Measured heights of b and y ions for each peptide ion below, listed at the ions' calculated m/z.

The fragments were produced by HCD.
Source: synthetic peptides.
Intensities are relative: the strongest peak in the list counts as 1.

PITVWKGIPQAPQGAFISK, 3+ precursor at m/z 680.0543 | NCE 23
147.1128:0.02[y1] 211.1441:0.39[b2] 234.1448:0.05[y2] 312.1918:0.11[b3] 347.2289:0.01[y3] 411.2602:0.07[b4]
424.2372:0.62[y8^2] 448.2737:0.03[b8^2] 459.7558:0.09[y9^2] 494.2973:0.02[y4] 496.8000:0.02[b9^2] 560.8293:0.12[b10^2]
572.3115:0.66[y11^2] 596.3478:0.38[b11^2] 597.3395:0.09[b5] 622.3559:0.06[y6] 644.8743:0.01[b12^2] 708.9036:0.01[b13^2]
721.4117:0.04[y14^2] 725.4344:0.02[b6] 750.4145:0.03[y7] 772.9328:0.02[b15^2] 782.4559:0.04[b7] 814.4514:0.20[y15^2]
846.4670:0.01[b16^2] 847.4672:0.62[y8] 863.9856:0.12[y16^2] 895.5400:0.30[b8] 903.0091:0.01[b17^2] 914.5094:1.00[y17^2]
918.5043:0.11[y9] 971.0515:0.08[y18^2] 1046.5629:0.02[y10] 1120.6514:0.03[b10] 1143.6157:0.13[y11] 1191.6885:0.13[b11]
1313.7212:0.02[y13]

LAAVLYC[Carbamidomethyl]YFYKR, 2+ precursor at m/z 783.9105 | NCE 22
175.1190:0.19[y1] 185.1284:0.13[b2] 256.1656:0.43[b3] 303.2139:0.10[y2] 355.2340:0.53[b4] 466.2773:0.11[y3]
468.3181:0.25[b5] 550.2551:0.04[y7^2] 606.7972:0.20[y8^2] 613.3456:0.10[y4] 631.3813:0.12[b6] 656.3314:0.35[y9^2]
691.8499:0.59[y10^2] 727.3685:0.30[y11^2] 776.4090:0.20[y5] 791.4120:0.03[b7] 936.4396:0.42[y6] 954.4753:0.03[b8]
1099.5029:1.00[y7] 1101.5438:0.04[b9] 1212.5870:0.82[y8] 1264.6071:0.03[b10] 1311.6554:0.09[y9] 1382.6925:0.05[y10]

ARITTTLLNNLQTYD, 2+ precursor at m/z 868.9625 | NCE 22
228.1455:0.04[b2] 297.1081:0.40[y2] 341.2296:0.07[b3] 398.1558:0.61[y3] 442.2773:0.10[b4] 526.2144:0.38[y4]
543.3250:0.11[b5] 549.8170:0.18[b10^2] 606.3589:0.31[b11^2] 639.2985:0.11[y5] 644.3726:0.15[b6] 670.3882:0.27[b12^2]
720.9121:1.00[b13^2] 753.3414:0.06[y6] 757.4567:0.38[b7] 802.4437:0.21[b14^2] 867.3843:0.18[y7] 870.5407:0.56[b8]
980.4683:0.15[y8] 984.5837:0.24[b9] 1093.5524:0.05[y9] 1098.6266:0.20[b10] 1211.7107:0.52[b11] 1339.7692:0.61[b12]
1440.8169:0.15[b13]

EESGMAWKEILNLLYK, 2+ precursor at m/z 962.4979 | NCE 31
147.1128:0.35[y1] 259.0925:0.15[b2] 310.1761:1.00[y2] 346.1245:0.04[b3] 403.1460:0.08[b4] 423.2602:0.33[y3]
534.1865:0.12[b5] 536.3442:0.12[y4] 567.3501:0.04[y9^2] 605.2236:0.15[b6] 637.8079:0.04[b11^2] 650.3872:0.19[y5]
660.3897:0.05[y10^2] 694.8294:0.16[b12^2] 695.9083:0.07[y11^2] 751.3714:0.15[b13^2] 761.4285:0.04[y12^2] 763.4713:0.18[y6]
789.9393:0.08[y13^2] 791.3029:0.11[b7] 833.4553:0.21[y14^2] 876.5553:0.14[y7] 919.3978:0.04[b8] 1005.5979:0.37[y8]
1048.4404:0.17[b9] 1133.6929:0.36[y9] 1161.5245:0.15[b10] 1274.6085:0.09[b11] 1319.7722:0.25[y10] 1388.6515:0.11[b12]
1390.8093:0.17[y11] 1501.7356:0.10[b13] 1614.8196:0.05[b14] 1665.9033:0.05[y14]

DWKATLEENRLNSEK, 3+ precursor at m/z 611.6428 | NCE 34
147.1128:0.45[y1] 276.1554:0.09[y2] 302.1135:0.23[b2] 363.1874:0.14[y3] 430.2085:0.03[b3] 430.7329:0.15[y7^2]
477.2303:0.07[y4] 495.2542:0.08[y8^2] 501.2456:0.11[b4] 559.7755:0.10[y9^2] 590.3144:0.04[y5] 602.2933:0.03[b5]
616.3175:0.19[y10^2] 622.3069:0.01[b10^2] 666.8413:0.41[y11^2] 678.8489:0.02[b11^2] 702.3599:1.00[y12^2] 715.3774:0.02[b6]
735.8704:0.02[b12^2] 746.4155:0.02[y6] 766.4073:0.54[y13^2] 779.3864:0.02[b13^2] 844.4199:0.03[b7] 860.4584:0.06[y7]
973.4625:0.02[b8] 989.5010:0.07[y8] 1118.5437:0.08[y9] 1231.6277:0.03[y10]

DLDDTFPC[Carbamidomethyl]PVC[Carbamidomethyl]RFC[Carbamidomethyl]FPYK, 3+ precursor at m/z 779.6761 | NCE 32
147.1128:0.22[y1] 229.1183:0.39[b2] 310.1761:0.09[y2] 344.1452:0.15[b3] 407.2289:0.45[y3] 459.1722:0.07[b4]
554.2973:0.11[y4] 560.2198:0.10[b5] 687.3283:0.33[y10^2] 714.3279:0.04[y5] 767.3436:0.20[y11^2] 815.8700:1.00[y12^2]
861.3964:0.05[y6] 889.4042:0.25[y13^2] 939.9280:0.09[y14^2] 997.4415:0.13[y15^2] 1017.4975:0.03[y7] 1054.9550:0.18[y16^2]
1177.5281:0.07[y8] 1276.5966:0.02[y9] 1373.6493:0.35[y10] 1533.6799:0.03[y11] 1630.7327:0.13[y12]

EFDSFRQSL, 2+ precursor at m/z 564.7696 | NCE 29
132.1019:0.36[y1] 219.1339:0.20[y2] 277.1183:0.10[b2] 347.1925:0.03[y3] 392.1452:0.03[b3] 503.2936:0.40[y4]
650.3621:0.35[y5] 737.3940:0.52[y6] 782.3468:0.03[b6] 852.4210:1.00[y7] 910.4053:0.05[b7]